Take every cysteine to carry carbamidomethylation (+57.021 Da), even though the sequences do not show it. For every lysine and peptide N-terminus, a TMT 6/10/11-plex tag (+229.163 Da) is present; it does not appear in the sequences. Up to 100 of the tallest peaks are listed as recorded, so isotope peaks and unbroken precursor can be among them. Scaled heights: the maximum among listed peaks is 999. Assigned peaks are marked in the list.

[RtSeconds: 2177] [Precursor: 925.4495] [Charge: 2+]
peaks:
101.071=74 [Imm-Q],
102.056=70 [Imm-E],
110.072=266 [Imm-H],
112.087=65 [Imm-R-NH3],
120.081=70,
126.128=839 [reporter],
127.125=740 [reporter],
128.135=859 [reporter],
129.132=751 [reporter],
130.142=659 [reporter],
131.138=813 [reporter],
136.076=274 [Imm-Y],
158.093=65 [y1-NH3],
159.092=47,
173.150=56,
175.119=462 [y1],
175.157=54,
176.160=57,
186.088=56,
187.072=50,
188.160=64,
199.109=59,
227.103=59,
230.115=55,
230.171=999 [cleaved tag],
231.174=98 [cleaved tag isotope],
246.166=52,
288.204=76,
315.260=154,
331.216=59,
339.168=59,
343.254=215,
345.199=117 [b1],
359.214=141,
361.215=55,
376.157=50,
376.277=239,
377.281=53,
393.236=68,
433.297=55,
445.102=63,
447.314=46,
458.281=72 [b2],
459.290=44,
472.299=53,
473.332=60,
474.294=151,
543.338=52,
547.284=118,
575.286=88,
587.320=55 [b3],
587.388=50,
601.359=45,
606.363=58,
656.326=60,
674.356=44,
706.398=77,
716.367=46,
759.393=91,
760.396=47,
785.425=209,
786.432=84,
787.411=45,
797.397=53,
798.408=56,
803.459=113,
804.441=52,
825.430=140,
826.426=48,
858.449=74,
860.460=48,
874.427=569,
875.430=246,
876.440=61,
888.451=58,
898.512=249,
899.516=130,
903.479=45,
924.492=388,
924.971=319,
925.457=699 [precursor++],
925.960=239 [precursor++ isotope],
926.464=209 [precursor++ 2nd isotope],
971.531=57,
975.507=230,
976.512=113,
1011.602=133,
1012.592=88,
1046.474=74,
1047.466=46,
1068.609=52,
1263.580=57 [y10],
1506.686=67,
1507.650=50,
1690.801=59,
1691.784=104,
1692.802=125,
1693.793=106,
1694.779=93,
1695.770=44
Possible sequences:
#1 DLEHSLQMEAYER (95%)
Modified residues: only the fixed ones; Error: -1.9 ppm; Cleavages seen: 4 of 12; Source protein: Serine/threonine-protein kinase MRCK beta (CDC42BPB, Q9Y5S2); Location: 433-445; Residues whose order the peaks leave open: H4-E12

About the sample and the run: Sample origin: Homo sapiens. Sample details: run type: fraction series; material: synovial tissue; mixed groups: rheumatoid arthritis pools and osteoarthritis pools; extract: high pH reversed-phase peptide fraction. Digestion: trypsin. Fragmentation by HCD; spectra measured on Q Exactive.